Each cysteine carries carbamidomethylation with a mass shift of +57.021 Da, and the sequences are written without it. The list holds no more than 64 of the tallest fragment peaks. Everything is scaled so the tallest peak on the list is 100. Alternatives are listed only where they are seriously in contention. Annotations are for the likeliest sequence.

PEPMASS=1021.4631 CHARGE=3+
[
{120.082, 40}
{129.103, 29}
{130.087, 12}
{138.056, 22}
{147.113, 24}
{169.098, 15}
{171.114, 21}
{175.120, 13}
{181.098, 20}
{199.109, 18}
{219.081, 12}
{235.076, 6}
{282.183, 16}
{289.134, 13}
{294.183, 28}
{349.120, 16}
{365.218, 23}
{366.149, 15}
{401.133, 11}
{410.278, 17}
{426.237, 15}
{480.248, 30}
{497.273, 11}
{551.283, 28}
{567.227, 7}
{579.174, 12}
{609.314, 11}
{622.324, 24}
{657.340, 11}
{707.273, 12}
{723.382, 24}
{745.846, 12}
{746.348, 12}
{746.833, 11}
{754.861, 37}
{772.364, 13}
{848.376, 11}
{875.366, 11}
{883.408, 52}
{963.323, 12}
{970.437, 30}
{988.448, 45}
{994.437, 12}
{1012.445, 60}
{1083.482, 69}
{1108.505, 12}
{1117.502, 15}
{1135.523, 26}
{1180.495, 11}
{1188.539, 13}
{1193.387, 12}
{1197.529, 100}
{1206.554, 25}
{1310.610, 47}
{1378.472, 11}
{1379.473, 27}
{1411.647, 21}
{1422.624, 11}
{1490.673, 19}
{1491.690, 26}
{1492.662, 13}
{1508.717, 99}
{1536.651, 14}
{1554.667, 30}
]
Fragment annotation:
mz,ion
147.113,y1 +K
294.183,y2 +F
365.218,y3 +A
480.248,y4 +D
551.283,y5 +A
622.324,y6 +A
723.382,y7 +T
883.408,y8 +C
1012.445,y9 +E
1083.482,y10 +A
1197.529,y11 +N
1310.610,y12 +L
1411.647,y13 +T
1508.717,y14 +P
754.861,y14++
579.174,b5
707.273,b6 +K
875.366,b8 +PA
988.448,b9 +I
1135.523,b10 +F
1206.554,b11 +A
1554.667,b14 +M[Oxidation]SN
129.103,y1-H2O
130.087,y1-NH3
994.437,y9-H2O
1180.495,y11-NH3
1491.690,y14-NH3
745.846,y14-H2O++
746.348,y14-NH3++
401.133,b4-H2O
970.437,b9-H2O
1117.502,b10-H2O
1188.539,b11-H2O
1422.624,b13-H2O
1490.673,b14-CH4SO
1536.651,b14-H2O
169.098,internal-PA
171.114,internal-PT-CO
181.098,internal-PT-H2O
199.109,internal-PT
219.081,internal-AM[Oxidation]
235.076,internal-M[Oxidation]S
282.183,internal-PAI
289.134,internal-CK
349.120,internal-M[Oxidation]SN
366.149,internal-FAM[Oxidation]
410.278,internal-KPAI
426.237,internal-NPTL
497.273,internal-PTLNA
120.082,Imm-F
Best hit: ESDSCKPAIFAM[Oxidation]SNPTLNAECTAADAFK - very high
PTMs: oxidation on M12
Calculated mass: 3061.3467 Da
Matched intensity: 87%
Cleavages seen: 20 of 27
Precursor neutral mass: 3061.367 Da

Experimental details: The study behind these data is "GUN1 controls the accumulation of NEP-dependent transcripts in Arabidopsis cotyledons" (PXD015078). The sample is from Arabidopsis thaliana. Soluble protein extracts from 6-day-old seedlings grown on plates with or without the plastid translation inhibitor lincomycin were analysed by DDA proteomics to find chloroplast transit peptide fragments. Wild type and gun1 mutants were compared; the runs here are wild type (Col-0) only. Experimental condition: strain: Col-0; genotype: wild type; material: seedlings (cotyledons); treatment: lincomycin; time: 6 days after sowing; extract: soluble protein fraction. For digestion, trypsin was used. The mass spectrometer was Q Exactive.